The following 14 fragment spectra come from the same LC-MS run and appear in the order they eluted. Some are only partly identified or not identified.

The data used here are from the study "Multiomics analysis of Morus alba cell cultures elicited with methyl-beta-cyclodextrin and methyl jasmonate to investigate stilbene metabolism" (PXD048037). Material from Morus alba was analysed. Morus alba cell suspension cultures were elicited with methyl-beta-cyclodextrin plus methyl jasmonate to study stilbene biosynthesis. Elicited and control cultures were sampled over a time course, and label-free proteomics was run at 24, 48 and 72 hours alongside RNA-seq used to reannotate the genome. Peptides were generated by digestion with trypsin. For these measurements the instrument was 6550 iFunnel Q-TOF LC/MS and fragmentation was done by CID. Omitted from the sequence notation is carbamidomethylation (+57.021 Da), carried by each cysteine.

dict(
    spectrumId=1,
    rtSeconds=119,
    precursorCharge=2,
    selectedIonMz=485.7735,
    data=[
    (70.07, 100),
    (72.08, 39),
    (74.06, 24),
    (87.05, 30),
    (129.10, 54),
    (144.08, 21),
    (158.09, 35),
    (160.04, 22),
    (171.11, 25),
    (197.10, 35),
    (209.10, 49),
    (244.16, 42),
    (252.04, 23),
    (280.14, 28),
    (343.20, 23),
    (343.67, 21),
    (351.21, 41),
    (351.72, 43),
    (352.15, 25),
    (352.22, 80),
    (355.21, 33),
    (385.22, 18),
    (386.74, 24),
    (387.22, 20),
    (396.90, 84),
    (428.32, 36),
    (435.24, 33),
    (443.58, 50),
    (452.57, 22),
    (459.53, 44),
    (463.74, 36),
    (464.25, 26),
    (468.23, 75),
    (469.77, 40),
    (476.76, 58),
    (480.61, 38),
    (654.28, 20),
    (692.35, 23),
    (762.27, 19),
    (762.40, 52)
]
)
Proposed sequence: TPSGEKPVR
Est. probability: 30%
Marked peaks: 343.20 y6 2+ | 74.06 a1 | 171.11 a2 | 476.76 p-H2O 2+ | 70.07 imm P | 72.08 imm V

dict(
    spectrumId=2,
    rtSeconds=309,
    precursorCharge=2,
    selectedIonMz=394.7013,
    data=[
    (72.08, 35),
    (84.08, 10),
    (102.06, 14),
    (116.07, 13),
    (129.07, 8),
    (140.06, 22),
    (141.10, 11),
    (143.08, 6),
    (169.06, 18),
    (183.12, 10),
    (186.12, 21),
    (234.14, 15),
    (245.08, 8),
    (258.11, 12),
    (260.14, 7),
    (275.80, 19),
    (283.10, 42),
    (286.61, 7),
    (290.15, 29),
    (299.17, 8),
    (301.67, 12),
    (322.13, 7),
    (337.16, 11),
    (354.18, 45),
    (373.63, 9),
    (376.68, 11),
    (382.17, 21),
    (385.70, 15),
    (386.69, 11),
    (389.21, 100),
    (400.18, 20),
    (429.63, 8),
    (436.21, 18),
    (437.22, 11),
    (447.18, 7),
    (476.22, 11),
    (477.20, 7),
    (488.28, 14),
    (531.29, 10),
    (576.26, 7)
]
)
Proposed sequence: EGNVVDR
Est. probability: 50%
Marked peaks: 290.15 y2 | 389.21 y3 | 488.28 y4 | 301.67 y5 2+ | 400.18 b4 | 283.10 b3-H2O | 382.17 b4-H2O | 102.06 a1 | 385.70 p-H2O 2+ | 72.08 imm V

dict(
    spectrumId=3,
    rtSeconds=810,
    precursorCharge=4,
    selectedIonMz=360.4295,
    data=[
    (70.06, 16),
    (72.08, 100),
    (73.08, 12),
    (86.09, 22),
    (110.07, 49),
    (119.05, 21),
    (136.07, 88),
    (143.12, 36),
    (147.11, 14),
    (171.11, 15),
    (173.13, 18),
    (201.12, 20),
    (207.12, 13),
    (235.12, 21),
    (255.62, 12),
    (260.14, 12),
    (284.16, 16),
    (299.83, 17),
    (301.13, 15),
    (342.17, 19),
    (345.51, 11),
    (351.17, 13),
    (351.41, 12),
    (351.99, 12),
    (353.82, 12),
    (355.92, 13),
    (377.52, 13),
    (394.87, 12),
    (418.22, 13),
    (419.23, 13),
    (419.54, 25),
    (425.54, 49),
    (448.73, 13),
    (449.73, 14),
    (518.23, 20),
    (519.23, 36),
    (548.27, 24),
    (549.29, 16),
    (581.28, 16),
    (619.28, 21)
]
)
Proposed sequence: unassigned

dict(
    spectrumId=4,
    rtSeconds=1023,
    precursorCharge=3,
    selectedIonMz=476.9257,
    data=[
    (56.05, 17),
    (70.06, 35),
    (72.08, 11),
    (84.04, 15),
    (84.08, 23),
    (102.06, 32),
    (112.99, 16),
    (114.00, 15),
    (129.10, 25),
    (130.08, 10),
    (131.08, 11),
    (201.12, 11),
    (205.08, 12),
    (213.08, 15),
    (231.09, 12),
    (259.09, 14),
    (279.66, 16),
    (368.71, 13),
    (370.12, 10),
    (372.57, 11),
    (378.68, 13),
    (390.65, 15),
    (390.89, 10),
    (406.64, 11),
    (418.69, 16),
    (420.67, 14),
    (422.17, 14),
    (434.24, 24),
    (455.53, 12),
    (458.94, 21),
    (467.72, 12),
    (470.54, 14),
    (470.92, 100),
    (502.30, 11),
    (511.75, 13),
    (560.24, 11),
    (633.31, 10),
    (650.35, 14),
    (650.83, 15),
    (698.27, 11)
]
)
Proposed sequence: EEEEKKPGLLEK
Est. probability: 50%
Marked peaks: 650.35 y11 2+ | 370.12 b3-H2O | 511.75 b9-H2O 2+ | 633.31 b11-NH3 2+ | 102.06 a1 | 470.92 p-H2O 3+ | 70.06 imm P | 84.04 imm E-H2O | 84.08 imm K-NH3

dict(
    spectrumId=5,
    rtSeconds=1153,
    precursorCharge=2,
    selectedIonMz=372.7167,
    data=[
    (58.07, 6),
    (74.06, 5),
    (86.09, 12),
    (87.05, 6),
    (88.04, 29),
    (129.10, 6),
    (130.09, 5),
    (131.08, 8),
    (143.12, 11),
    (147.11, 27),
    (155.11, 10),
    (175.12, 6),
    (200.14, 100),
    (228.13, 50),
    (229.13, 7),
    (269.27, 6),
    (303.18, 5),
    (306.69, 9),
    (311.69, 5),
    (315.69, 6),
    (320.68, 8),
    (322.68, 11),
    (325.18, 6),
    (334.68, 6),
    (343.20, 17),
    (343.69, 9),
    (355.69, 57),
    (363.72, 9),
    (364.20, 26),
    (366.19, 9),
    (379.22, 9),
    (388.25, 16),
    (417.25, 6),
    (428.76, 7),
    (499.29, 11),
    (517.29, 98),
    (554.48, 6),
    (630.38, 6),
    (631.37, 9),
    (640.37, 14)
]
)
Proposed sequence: unknown

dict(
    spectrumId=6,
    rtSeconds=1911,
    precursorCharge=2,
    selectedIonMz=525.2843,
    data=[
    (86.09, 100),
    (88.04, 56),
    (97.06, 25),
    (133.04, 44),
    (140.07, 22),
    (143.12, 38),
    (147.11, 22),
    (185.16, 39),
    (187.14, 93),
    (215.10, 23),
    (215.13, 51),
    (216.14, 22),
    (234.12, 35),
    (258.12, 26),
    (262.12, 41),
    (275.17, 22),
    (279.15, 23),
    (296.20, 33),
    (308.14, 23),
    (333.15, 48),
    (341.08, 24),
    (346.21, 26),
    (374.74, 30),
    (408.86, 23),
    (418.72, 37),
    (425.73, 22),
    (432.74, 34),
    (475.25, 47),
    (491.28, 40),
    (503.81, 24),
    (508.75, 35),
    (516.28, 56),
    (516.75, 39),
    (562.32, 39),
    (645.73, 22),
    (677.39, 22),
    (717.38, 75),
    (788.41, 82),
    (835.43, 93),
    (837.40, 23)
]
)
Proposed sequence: ITCLAGSSLK
Est. probability: 65%
Marked peaks: 491.28 y5 | 562.32 y6 | 835.43 y8 | 187.14 a2 | 516.28 p-H2O 2+ | 86.09 imm L/I

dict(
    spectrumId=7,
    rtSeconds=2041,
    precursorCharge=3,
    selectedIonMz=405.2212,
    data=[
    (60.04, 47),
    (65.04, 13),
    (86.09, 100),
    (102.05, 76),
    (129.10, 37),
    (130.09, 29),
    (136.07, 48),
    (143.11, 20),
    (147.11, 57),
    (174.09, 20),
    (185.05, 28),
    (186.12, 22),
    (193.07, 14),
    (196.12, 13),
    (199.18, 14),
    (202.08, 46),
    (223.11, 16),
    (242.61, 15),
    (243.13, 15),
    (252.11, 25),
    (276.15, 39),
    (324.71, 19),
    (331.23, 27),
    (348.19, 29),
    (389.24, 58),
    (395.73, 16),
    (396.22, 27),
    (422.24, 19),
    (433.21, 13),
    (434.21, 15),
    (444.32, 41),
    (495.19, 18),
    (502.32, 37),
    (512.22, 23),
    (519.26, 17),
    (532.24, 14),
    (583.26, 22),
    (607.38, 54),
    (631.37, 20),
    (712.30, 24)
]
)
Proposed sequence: no peptide assigned

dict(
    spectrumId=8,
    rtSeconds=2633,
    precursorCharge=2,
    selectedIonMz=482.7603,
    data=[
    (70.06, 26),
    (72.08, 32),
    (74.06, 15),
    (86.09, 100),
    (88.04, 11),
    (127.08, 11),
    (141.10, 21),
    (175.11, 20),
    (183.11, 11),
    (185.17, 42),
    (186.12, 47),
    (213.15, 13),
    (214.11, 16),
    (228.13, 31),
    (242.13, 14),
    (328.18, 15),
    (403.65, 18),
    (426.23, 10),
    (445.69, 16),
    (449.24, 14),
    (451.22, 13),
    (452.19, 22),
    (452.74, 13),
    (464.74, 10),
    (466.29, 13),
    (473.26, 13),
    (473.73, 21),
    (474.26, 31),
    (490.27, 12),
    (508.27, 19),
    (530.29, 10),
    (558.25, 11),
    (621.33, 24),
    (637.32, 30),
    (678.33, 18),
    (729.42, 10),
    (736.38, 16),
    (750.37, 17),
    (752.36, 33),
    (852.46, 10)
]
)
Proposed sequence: VLDFVESR
Est. probability: 55%
Marked peaks: 490.27 y4 | 637.32 y5 | 752.36 y6 | 328.18 b3 | 185.17 a2 | 72.08 imm V | 86.09 imm L/I | 88.04 imm D

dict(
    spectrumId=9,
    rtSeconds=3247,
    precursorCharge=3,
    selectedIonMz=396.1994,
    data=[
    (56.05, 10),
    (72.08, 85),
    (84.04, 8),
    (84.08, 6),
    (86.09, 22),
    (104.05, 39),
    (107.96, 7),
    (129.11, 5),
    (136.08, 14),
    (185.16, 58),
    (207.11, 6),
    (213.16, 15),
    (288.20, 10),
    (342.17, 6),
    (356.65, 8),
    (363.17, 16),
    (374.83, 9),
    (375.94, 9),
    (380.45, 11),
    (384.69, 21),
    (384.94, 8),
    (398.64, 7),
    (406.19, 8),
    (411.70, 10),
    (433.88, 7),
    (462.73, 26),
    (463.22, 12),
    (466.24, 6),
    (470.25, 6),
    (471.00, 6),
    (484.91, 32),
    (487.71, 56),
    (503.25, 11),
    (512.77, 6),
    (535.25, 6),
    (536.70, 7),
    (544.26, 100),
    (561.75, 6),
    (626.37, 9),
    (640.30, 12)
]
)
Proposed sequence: unknown

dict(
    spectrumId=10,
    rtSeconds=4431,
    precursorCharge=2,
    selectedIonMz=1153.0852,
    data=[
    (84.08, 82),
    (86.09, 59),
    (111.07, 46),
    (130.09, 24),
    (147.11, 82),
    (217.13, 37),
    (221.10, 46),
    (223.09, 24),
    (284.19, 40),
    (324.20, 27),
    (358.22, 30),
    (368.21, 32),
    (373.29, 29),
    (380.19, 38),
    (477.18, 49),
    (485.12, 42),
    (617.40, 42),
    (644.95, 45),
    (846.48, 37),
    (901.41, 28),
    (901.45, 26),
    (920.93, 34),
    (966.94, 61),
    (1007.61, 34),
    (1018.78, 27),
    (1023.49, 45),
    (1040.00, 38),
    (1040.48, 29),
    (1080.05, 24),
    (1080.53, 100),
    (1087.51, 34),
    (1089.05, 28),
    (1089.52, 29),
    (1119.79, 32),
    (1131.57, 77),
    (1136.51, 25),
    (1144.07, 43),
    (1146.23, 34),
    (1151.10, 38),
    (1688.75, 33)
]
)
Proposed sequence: unknown

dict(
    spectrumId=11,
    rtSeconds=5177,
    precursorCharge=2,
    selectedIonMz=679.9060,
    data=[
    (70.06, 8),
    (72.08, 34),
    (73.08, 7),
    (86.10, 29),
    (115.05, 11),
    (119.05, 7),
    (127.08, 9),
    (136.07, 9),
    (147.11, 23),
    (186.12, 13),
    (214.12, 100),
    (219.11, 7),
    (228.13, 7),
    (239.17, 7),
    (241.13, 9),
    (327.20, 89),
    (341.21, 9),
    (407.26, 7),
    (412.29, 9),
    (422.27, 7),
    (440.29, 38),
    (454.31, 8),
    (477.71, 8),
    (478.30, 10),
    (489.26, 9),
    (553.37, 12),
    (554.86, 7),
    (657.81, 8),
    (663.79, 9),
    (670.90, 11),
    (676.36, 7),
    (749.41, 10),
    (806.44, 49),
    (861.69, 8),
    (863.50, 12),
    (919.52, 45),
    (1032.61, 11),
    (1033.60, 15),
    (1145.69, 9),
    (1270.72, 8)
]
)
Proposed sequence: unknown

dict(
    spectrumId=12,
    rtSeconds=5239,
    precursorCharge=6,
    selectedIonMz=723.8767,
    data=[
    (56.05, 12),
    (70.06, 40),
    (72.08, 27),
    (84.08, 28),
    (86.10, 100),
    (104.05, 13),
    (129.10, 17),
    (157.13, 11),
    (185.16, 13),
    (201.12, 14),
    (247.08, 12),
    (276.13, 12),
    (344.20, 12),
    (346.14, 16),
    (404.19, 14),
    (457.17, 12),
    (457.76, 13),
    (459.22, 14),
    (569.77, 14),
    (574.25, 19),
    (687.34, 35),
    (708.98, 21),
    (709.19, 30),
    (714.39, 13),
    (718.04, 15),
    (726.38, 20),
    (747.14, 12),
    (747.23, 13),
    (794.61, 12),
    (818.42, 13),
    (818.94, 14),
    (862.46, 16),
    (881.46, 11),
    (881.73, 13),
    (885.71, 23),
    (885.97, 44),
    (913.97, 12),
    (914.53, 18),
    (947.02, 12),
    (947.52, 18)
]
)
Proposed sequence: unknown

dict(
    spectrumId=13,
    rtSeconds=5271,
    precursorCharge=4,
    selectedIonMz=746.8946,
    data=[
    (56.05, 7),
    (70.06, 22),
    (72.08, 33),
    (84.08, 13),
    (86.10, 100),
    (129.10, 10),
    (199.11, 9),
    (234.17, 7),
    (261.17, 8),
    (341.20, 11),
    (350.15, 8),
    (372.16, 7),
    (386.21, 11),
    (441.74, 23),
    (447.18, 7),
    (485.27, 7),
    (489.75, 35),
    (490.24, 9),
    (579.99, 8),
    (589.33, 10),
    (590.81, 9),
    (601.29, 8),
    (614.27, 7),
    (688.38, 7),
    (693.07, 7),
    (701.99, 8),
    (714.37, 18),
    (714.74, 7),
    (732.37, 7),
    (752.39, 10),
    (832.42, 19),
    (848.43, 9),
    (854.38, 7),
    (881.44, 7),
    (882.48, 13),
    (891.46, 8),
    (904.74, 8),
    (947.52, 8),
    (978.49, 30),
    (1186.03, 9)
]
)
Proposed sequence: no confident match

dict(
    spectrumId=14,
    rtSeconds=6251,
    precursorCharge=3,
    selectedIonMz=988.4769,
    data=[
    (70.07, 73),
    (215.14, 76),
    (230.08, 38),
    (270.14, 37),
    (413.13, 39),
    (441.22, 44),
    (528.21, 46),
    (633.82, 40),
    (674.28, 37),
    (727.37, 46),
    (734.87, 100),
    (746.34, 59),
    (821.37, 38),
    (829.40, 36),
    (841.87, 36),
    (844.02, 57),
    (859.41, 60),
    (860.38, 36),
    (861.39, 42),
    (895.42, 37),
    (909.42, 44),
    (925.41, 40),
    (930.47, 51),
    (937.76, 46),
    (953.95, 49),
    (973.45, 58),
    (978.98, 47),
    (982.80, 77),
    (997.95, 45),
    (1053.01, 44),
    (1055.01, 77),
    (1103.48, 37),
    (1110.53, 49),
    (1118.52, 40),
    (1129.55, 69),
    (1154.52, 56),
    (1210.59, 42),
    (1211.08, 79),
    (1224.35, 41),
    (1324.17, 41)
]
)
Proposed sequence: no peptide assigned